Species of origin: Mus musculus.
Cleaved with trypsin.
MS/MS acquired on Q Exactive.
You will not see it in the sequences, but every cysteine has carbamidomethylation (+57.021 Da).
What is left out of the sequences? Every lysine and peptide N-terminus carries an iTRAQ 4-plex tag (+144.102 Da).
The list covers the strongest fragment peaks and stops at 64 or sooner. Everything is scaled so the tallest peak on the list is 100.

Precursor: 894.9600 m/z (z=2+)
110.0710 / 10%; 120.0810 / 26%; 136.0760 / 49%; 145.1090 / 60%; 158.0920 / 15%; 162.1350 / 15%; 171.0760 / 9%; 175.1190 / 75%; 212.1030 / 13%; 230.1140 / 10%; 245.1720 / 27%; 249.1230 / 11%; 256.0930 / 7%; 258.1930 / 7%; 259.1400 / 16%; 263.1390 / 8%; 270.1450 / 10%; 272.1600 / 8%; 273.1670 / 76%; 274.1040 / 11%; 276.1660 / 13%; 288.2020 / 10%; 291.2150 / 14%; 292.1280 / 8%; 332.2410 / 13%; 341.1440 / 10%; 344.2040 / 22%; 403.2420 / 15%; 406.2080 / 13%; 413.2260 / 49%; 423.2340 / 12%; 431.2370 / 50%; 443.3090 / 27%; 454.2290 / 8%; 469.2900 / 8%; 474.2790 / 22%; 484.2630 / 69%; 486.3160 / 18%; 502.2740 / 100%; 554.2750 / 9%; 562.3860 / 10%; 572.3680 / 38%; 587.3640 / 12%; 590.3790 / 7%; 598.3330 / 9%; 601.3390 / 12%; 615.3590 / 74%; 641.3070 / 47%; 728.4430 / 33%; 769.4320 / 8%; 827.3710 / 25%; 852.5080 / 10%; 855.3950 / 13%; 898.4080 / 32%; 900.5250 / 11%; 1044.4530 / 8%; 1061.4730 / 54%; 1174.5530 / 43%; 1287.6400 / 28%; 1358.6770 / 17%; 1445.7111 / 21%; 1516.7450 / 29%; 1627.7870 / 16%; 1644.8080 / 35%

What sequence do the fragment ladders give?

The precursor ion (m/z 894.9600, charge 2+) has a neutral mass of 1787.905 Da.

y ladder, read from the C-terminal end, beginning with water plus a proton (19.018):
y1 175.1190: +156.1012 = R
y2 276.1660: +101.0470 = T
y3 423.2340: +147.0680 = F
y4 554.2750: +131.0410 = M
y5 641.3070: +87.0320 = S
y ion 827.3710: +186.0640 = tentatively W, or A + D, or E + G, order unknown
y ion 898.4080: +71.0370 = A
y ion 1061.4730: +163.0650 = Y
y ion 1174.5530: +113.0800 = L/I
y ion 1287.6400: +113.0870 = L/I
y ion 1358.6770: +71.0370 = A
y ion 1445.7111: +87.0341 = S
y ion 1516.7450: +71.0339 = A
From the end of the y ladder to the whole peptide (MH+): 272.17 = Q with the terminal +144.10

Reading from the N-terminal end, the b series starts at a proton (1.007):
b1 273.1670: +272.1597 = Q with the terminal +144.10
b2 344.2040: +71.0370 = A
b3 431.2370: +87.0330 = S
b4 502.2740: +71.0370 = A
b5 615.3590: +113.0850 = L/I
b6 728.4430: +113.0840 = L/I

Putting the steps together: QASALLYA[186.0640 Da]SMFTR. This is not a full sequence. Mass does not tell L from I, so L stands for either.

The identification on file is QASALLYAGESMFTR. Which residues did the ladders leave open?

GE weighs 186.064, for the gap of 186.0640.
The peptide's calculated mass is 1787.900 Da.

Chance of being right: 99%
What each peak is:
| m/z | ion |
|---|---|
| 502.27 | b4 |
| 273.17 | b1 |
| 175.12 | y1 |
| 615.36 | b5 |
| 484.26 | b4-18 |
| 145.11 | whole tag |
| 1061.47 | y9 |
| 431.24 | b3 |
| 136.08 | immonium Y |
| 413.23 | b3-18 |
| 641.31 | y5 |
| 1174.55 | y10 |
| 728.44 | b6 |
| 898.41 | y8 |
| 1516.75 | y14 |
| 1287.64 | y11 |
| 245.17 | a1 |
| 120.08 | immonium F |
| 827.37 | y7 |
| 344.20 | b2 |
| 474.28 | a4 |
| 1445.71 | y13 |
| 1358.68 | y12 |
| 259.14 | y2-17 |
| 158.09 | y1-17 |
| 403.24 | a3 |
| 276.17 | y2 |
| 212.10 | ASA-18 internal |
| 406.21 | y3-17 |
| 423.23 | y3 |
| 587.36 | a5 |
| 249.12 | FT internal |
| 274.10 | GES internal |
| 230.11 | ASA internal |
| 554.28 | y4 |
| 598.33 | b5-17 |
| 1044.45 | y9-17 |
| 292.13 | YAG internal |
| 272.16 | SAL internal |
| 256.09 | GES-18 internal |